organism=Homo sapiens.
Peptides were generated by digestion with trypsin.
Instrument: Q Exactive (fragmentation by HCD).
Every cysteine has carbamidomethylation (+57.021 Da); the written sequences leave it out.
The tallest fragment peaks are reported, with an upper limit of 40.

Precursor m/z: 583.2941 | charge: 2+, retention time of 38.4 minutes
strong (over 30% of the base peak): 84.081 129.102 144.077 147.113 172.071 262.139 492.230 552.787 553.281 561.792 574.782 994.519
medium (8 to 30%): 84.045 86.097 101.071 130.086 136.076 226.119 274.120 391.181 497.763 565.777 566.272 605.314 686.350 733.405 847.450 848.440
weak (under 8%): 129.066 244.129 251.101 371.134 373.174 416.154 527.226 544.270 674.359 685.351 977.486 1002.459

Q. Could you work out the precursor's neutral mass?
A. 1164.574 Da, found by subtracting 1.00728 from the m/z and multiplying the difference by 2.

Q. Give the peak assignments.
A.
m/z 84.05: immonium E-H2O
m/z 84.08: immonium K-NH3
m/z 86.10: immonium L/I
m/z 101.07: immonium Q
m/z 129.10: y1-H2O
m/z 130.09: y1-NH3
m/z 144.08: a1
m/z 147.11: y1
m/z 172.07: b1
m/z 244.13: y2-H2O
m/z 262.14: y2
m/z 373.17: y3-H2O
m/z 391.18: y3
m/z 416.15: b3-NH3
m/z 492.23: y4
m/z 497.76: y8++
m/z 574.78: precursor-NH3++
m/z 605.31: y5
m/z 674.36: b5
m/z 733.41: y6
m/z 847.45: y7
m/z 977.49: y8-NH3
m/z 994.52: y8
m/z 1002.46: b8-NH3

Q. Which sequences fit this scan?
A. [Carbamyl]-QFNKLTEDK
How sure: 85%